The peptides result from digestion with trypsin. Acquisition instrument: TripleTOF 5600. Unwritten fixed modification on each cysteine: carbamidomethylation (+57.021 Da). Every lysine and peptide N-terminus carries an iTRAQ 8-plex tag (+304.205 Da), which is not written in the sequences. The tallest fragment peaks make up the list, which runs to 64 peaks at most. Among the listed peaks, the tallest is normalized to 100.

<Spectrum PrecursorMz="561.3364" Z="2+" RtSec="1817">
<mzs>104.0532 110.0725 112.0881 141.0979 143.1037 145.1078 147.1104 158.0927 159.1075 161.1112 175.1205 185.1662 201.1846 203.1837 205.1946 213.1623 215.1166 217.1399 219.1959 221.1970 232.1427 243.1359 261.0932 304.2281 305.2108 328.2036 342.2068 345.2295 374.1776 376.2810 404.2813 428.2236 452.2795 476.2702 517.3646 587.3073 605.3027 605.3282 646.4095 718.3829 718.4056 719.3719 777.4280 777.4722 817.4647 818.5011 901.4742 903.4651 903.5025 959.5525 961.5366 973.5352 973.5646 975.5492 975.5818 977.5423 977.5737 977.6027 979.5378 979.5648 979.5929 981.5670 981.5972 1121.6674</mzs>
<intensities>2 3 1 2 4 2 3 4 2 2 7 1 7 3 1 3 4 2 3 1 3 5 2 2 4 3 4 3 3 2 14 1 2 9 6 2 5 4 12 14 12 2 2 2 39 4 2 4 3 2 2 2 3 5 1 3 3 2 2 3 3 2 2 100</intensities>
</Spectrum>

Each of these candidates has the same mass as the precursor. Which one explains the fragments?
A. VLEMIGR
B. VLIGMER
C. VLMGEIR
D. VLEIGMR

VLEMIGR (A). Matched b and y ions by option: 9 for A, 6 for B, 5 for C and 7 for D.

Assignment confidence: 0.99
Annotated peaks:
104.0532  immonium M
112.0881  immonium R-NH3
158.0927  y1-NH3
175.1205  y1
215.1166  y2-NH3
232.1427  y2
305.2108  whole tag
328.2036  y3-NH3
345.2295  y3
374.1776  int LEM
376.2810  a1
404.2813  b1
476.2702  y4
517.3646  b2
587.3073  y5-H2O
605.3027  y5
646.4095  b3
718.3829  y6
1121.6674  p